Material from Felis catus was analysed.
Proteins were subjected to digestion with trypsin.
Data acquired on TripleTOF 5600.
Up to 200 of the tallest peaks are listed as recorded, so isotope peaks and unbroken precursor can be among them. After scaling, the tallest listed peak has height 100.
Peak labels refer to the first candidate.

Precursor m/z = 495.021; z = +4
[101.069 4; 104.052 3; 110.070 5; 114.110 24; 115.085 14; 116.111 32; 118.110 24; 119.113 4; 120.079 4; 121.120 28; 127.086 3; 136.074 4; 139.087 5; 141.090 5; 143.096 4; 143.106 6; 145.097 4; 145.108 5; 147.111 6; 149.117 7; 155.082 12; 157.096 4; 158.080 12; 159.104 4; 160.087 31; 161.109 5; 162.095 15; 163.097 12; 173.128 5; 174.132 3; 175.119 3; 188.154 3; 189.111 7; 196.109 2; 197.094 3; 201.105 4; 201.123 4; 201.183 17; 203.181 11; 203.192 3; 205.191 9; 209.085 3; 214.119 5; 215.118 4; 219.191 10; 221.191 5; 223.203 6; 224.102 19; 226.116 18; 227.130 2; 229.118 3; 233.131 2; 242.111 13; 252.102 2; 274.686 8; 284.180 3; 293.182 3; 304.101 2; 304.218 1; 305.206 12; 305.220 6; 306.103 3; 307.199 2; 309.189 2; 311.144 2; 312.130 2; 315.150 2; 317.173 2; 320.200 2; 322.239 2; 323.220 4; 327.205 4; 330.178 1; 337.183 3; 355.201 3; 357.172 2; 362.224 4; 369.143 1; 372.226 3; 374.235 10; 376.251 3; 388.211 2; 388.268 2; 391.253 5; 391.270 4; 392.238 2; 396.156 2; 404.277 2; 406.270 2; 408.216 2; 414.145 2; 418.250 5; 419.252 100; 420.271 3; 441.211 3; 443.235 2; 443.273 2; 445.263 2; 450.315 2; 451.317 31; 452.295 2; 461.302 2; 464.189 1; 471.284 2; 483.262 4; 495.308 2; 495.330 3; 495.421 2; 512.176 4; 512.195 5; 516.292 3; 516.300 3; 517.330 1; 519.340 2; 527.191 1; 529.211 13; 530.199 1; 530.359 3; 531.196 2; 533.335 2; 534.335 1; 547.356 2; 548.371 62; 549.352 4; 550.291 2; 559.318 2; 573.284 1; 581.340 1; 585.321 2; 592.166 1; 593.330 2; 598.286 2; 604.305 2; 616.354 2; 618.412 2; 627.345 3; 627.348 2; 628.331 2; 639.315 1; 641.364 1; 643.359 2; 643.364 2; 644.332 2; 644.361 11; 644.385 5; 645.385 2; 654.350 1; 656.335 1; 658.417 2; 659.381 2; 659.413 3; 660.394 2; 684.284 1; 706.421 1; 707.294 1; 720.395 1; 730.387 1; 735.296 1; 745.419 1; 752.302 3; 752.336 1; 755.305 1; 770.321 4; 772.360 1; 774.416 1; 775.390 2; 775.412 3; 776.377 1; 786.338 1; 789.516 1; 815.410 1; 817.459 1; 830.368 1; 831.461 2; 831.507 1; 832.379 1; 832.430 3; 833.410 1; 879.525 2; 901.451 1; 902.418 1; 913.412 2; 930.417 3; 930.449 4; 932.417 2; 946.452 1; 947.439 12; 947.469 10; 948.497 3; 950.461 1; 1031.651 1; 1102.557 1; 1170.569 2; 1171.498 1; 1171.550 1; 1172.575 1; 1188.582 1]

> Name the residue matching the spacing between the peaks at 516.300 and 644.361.
That is a gap of 128.061, so it matches glutamine (Q) (residue mass 128.059).

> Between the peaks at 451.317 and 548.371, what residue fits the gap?
The gap amounts to 97.054; the matching residue is proline (P) at residue mass 97.053.

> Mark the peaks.
y1 +K[iTRAQ8plex] = 451.317 | y2 +P = 548.371 | y2++ = 274.686 | y4 +LQ = 789.516 | b1 +[iTRAQ8plex]-N = 419.252 | b2 +P = 516.300 | b3 +Q = 644.361 | b4 +M = 775.412 | b5 +G = 832.430 | b6 +D = 947.469 | b9 +PGS = 1188.582 | y2-H2O = 530.359 | y3-H2O = 658.417 | y3-NH3 = 659.413 | y9-NH3++ = 593.330 | b3-NH3 = 627.345 | b5-NH3 = 815.410 | b6-NH3 = 930.417 | b9-H2O = 1170.569 | b9-NH3 = 1171.550 | a1 = 391.253 | int(PGS-H2O) = 224.102 | int(PGS) = 242.111 | imm. Q = 101.069 | imm. M = 104.052 | tag reporter = 114.110 | tag reporter = 116.111 | tag reporter = 118.110 | tag reporter = 119.113 | tag reporter = 121.120

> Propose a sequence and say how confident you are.
[iTRAQ8plex]-NPQMGDPGSLQPK[iTRAQ8plex] (99%)

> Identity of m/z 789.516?
The annotation at m/z 789.516 is y4, which stands for the last 4 residues (LQPK), charge 1+.

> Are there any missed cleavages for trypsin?
No missed cleavages.

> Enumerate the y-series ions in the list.
y1, y2 and y4.